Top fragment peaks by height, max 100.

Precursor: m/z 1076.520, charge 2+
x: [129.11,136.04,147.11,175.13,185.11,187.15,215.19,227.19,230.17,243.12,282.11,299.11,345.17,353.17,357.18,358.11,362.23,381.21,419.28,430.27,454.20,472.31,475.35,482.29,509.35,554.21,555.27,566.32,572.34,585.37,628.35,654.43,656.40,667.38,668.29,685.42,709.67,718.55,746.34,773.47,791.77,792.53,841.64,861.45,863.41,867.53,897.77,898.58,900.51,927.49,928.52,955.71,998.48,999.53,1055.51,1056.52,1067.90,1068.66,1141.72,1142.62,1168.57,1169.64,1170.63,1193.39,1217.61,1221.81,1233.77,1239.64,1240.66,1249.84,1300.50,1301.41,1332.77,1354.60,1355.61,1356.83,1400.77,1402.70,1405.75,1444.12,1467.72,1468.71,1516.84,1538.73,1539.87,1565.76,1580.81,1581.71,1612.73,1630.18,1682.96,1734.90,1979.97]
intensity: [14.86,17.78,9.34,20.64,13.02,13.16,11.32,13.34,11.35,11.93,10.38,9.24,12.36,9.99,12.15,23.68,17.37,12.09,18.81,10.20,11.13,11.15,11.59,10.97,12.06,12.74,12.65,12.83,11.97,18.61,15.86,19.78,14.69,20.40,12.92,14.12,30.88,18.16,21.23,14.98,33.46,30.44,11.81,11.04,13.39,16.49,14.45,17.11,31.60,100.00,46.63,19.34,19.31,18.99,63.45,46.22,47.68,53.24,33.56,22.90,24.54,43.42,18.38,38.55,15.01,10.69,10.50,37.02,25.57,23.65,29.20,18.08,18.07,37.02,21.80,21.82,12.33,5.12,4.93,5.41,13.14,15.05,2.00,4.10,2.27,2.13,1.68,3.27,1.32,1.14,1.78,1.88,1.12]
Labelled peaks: y1 (175.13), y6 (746.34), y7 (861.45), y8 (998.48), y9 (1055.51), y10 (1168.57), y11 (1239.64), y12 (1354.60), y13 (1467.72), y15++ (841.64), y17++ (955.71), b3 (243.12), b4 (358.11), b7 (685.42), b5-NH3 (454.20), b7-H2O (667.38), a3 (215.19), b6-H2O or y4-H2O (554.21), y4 or b6 (572.34), precursor-H2O++ (1067.90), imm. Y (136.04), y9 13C (1056.52), y11 13C (1240.66), y12 13C (1355.61), y13 13C (1468.71)
Top candidate: NGADLTLLDALGHDSSYYAR
Posterior probability: 98%
Modifications: none
Calculated monoisotopic mass: 2151.0233 Da
Matched intensity: 33%
Bonds covered: 12 of 19
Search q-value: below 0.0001
Protein match: Uveal autoantigen with coiled-coil domains and ankyrin repeats (Uaca, Q8CGB3)
Species: Mus musculus
Order not shown by the fragments: N1-A3, T6-L7, S15-A19

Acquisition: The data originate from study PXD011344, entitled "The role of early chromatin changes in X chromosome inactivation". Sample: Mus musculus. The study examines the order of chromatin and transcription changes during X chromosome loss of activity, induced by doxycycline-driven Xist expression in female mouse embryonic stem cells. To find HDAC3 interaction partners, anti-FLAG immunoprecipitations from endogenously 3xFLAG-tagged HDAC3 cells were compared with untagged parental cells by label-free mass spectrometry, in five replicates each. Digest: trypsin. Which instrument and fragmentation? Orbitrap Fusion and HCD. Low-resolution MS/MS; allow 0.5 m/z on fragment masses.